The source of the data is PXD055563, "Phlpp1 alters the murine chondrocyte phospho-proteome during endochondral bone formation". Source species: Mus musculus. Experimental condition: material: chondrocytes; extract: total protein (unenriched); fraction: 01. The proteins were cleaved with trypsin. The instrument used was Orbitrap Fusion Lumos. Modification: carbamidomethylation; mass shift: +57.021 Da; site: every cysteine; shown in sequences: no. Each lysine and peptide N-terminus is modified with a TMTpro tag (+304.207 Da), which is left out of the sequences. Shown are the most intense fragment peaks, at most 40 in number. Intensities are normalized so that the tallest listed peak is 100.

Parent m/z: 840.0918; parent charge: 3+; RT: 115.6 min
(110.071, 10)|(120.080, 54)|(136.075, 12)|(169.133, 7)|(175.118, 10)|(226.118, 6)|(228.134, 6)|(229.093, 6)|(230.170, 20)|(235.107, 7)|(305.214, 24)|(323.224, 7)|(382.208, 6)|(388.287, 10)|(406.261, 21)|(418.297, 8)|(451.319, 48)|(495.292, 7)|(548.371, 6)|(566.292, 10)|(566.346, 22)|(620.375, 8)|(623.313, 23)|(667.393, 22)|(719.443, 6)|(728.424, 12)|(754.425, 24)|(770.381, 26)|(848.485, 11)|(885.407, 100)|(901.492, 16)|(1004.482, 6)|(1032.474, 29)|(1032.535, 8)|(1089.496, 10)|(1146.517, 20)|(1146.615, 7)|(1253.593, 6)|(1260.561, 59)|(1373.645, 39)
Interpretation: TCGFDFGGNIIMFSTDK (confidence 0.99)
Modifications: only the fixed ones; Theoretical neutral mass: 2517.2529 Da; Explained intensity: 79%; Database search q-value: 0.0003; From protein: Eukaryotic translation initiation factor 3 subunit I (Eif3i, Q9QZD9); Residues: 98-114; Residues whose order the peaks leave open: none
Fragment matches: 885.41: b5; 1260.56: b9; 120.08: immonium F; 451.32: y1; 1373.65: b10; 1032.47: b6; 770.38: b4; 754.43: y4; 305.21: whole tag; 623.31: b3; 667.39: y3; 566.35: y2; 406.26: b1; 1146.52: b8; 901.49: y5; 566.29: b2; 1089.50: b7; 1032.54: y6; 235.11: int(FS); 229.09: int(GGN); 228.13: int(NI); 1004.48: a6